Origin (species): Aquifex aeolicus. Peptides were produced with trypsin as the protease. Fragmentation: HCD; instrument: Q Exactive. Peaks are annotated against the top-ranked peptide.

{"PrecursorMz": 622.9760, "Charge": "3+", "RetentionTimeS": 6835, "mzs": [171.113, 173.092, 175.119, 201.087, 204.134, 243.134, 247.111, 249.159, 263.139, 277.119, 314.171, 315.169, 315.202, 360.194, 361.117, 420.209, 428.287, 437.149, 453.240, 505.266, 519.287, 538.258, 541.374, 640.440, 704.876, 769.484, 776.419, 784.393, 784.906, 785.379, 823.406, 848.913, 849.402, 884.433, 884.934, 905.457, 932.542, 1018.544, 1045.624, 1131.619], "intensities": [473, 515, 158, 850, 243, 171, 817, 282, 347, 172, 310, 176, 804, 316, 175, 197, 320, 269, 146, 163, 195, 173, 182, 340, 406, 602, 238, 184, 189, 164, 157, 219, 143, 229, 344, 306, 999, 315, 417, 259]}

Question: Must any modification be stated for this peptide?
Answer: Yep: carbamidomethylation on C4.

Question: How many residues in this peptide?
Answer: 16 amino acid residues.

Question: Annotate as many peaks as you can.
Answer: y_2 +GK = 204.13, y_4 +SE = 420.21, y_5 +V = 519.29, y_7 +EK = 776.42, y_8 +E = 905.46, y_8++ = 453.24, y_9 +L = 1018.54, y_10 +L = 1131.62, y_13++ +C[+57.0215]FE = 784.39, y_14++ +E = 848.91, y_15++ +A = 884.43, b_2 +VA = 171.11, y_3-H2O = 315.17, b_14-H2O++ = 823.41, int(AEC[+57.0215]) = 361.12, int(EC[+57.0215]F) = 437.15, y_15++ isotope = 884.93

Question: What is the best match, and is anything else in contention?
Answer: VAEC[+57.0215]FELLEEKVSEGK
ID confidence: almost certain, 99%
Apparently also in the isolation window: AEIYEVILPAK (2+), giving b_2 = 201.09, b_3 = 314.17, y_3 = 315.20, y_4 = 428.29, y_5 = 541.37, y_6 = 640.44, y_7 = 769.48